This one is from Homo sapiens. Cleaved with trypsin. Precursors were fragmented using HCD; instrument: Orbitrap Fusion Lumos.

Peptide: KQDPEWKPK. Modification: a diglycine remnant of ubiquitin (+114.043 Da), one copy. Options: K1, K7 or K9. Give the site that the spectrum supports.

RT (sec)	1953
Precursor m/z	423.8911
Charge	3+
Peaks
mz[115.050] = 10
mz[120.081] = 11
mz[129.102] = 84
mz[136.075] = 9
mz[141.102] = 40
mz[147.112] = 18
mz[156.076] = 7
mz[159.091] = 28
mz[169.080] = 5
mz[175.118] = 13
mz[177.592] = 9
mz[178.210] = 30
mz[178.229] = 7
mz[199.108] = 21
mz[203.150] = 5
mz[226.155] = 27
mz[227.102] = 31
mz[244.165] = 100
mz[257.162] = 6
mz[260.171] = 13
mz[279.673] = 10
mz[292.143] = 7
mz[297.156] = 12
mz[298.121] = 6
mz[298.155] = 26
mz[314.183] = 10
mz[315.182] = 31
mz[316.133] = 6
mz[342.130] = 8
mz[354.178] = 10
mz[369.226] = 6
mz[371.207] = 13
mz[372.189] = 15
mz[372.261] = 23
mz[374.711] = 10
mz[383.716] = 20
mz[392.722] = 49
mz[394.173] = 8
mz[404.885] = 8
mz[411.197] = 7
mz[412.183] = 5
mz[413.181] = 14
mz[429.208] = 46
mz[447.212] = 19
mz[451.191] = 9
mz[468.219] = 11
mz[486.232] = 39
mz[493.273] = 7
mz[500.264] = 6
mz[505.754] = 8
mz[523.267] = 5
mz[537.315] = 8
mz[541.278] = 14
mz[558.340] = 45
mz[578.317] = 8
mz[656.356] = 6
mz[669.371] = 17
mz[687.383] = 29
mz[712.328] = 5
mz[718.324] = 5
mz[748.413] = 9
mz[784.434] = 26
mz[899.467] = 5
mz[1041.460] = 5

The modified site is K1, giving K[+114.0429]QDPEWKPK. y6^2 at 392.722, b3 at 486.232 and y4 at 558.340 can be matched with the modification on K1, but not with it on K7. Take y2 at 244.165, y6^2 at 392.722 and y4 at 558.340: this evidence fits K1 and not K9.

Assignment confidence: 99%
Fragment ions: y1 147.11 | y2 244.17 | y3 372.26 | y4 558.34 | y4^2 279.67 | y5 687.38 | y6 784.43 | y6^2 392.72 | y7 899.47 | b2 371.21 | b3 486.23 | b4^2 292.14 | b5 712.33 | y1-H2O 129.10 | y2-H2O 226.16 | y5-H2O 669.37 | y6-H2O^2 383.72 | y8-NH3^2 505.75 | b2-NH3 354.18 | b2-NH3^2 177.59 | b3-H2O 468.22 | internal-PE-CO 199.11 | internal-PE 227.10 | internal-WK 315.18 | internal-DPE 342.13 | internal-PEW 413.18 | internal-PEWK 541.28 | immonium W 159.09